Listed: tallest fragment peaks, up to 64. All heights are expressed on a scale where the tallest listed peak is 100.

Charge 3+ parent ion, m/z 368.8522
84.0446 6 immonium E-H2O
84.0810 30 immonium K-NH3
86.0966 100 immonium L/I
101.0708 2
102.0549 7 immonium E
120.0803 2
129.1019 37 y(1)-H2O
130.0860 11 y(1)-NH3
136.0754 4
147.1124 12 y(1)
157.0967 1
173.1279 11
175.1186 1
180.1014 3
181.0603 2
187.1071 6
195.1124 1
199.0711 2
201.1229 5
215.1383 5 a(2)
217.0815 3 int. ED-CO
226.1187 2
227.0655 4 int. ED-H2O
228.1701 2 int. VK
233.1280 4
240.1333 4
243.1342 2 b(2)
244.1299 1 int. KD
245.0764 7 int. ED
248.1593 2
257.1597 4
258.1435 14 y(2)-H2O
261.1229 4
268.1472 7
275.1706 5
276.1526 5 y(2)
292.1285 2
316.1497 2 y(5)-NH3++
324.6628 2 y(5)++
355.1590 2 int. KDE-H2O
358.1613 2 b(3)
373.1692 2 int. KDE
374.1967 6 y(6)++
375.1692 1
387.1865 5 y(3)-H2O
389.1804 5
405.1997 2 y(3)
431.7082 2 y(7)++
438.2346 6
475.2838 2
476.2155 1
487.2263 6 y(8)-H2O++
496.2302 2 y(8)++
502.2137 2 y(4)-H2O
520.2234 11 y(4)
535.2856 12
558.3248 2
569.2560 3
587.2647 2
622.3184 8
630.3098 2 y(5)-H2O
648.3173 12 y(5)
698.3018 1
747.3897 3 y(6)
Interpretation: IEDVKDEEK - almost certain, 99%
Modifications: none; Precursor mass error: +0.1 ppm; Explained intensity: 72%; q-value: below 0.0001; Organism: Mytilus edulis; Neutral mass: 1103.535 Da; Residues the ladder does not order: none

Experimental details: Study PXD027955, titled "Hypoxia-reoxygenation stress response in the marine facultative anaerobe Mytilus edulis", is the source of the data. The sample comes from Mytilus edulis. Protease for the digest: trypsin. The peptides were measured on Q Exactive.